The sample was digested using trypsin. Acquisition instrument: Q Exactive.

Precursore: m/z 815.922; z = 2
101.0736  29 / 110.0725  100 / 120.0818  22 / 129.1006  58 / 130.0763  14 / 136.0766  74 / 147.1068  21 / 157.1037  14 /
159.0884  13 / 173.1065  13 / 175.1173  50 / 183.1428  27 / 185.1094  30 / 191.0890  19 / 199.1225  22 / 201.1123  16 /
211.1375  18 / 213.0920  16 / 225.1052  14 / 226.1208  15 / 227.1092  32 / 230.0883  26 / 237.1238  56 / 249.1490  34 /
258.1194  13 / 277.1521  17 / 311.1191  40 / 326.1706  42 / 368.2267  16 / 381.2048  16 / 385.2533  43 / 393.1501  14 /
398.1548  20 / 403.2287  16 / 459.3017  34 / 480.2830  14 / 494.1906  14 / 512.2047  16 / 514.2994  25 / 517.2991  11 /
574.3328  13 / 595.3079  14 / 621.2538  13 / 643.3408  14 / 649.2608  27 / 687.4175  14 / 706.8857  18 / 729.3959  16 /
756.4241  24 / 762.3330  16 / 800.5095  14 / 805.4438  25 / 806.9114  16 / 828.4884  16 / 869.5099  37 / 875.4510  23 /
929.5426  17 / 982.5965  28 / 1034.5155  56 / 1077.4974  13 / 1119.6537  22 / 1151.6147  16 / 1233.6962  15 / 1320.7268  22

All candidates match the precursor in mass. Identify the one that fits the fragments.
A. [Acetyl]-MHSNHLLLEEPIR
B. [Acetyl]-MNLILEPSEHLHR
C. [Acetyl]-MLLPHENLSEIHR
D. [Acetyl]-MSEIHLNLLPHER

A: [Acetyl]-MHSNHLLLEEPIR.

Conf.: 0.99
Fragment assignments: 110.0725 is Imm-H; 175.1173 is y_1; 311.1191 is b_2; 368.2267 is y_3-NH3; 385.2533 is y_3; 398.1548 is b_3; 514.2994 is y_4; 621.2538 is a_5; 643.3408 is y_5; 649.2608 is b_5; 729.3959 is y_12++; 756.4241 is y_6; 762.3330 is b_6; 806.9114 is p-H2O++; 869.5099 is y_7; 982.5965 is y_8; 1119.6537 is y_9; 1233.6962 is y_10; 1320.7268 is y_11